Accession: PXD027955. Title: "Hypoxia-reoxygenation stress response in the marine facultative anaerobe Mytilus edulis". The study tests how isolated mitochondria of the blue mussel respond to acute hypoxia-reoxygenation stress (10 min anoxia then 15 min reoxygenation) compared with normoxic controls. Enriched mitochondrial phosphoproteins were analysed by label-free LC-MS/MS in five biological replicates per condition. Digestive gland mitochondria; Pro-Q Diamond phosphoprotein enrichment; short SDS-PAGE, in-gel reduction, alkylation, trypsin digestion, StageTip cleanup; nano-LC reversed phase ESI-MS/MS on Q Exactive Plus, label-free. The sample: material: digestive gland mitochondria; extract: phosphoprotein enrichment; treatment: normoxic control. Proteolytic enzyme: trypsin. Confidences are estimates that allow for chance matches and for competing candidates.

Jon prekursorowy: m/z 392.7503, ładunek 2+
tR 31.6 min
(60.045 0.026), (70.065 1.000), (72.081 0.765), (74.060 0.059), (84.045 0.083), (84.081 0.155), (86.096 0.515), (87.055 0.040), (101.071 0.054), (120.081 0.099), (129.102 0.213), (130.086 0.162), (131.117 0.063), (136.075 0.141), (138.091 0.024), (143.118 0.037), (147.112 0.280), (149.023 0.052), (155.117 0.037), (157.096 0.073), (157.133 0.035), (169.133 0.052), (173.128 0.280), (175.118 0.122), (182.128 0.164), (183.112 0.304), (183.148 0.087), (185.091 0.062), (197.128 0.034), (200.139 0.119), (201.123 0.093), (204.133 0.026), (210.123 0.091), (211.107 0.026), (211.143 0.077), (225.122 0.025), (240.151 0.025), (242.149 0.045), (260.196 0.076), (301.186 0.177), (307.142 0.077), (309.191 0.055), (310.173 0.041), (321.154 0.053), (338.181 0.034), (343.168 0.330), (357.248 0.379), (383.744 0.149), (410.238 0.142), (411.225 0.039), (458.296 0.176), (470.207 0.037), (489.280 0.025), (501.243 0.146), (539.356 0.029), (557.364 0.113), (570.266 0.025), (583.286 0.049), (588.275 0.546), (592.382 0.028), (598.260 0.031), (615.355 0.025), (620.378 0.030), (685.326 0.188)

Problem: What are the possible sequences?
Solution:
1) QVVTPLK - 0.99

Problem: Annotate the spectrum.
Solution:
70.065	Imm-P
72.081	Imm-V
74.060	Imm-T
84.045	Imm-Q-NH3
84.081	Imm-K-NH3
86.096	Imm-L/I
101.071	a1
129.102	y1-H2O
130.086	y1-NH3
147.112	y1
173.128	internal-VT-CO
183.112	internal-VT-H2O
183.148	internal-PL-CO
200.139	a2
201.123	internal-VT
210.123	b2-H2O
211.107	b2-NH3
211.143	internal-PL
260.196	y2
309.191	b3-H2O
310.173	b3-NH3
357.248	y3
383.744	precursor-H2O++
410.238	b4-H2O
411.225	b4-NH3
458.296	y4
539.356	y5-H2O
557.364	y5
620.378	b6-H2O

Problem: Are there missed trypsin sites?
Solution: No site was missed.

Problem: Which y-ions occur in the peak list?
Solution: y1, y2, y3, y4 and y5.

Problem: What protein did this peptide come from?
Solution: Major vault protein (MEDL_1285, A0A8S3PSE1), residues 135 to 141; number of other genes with the same peptide: 2.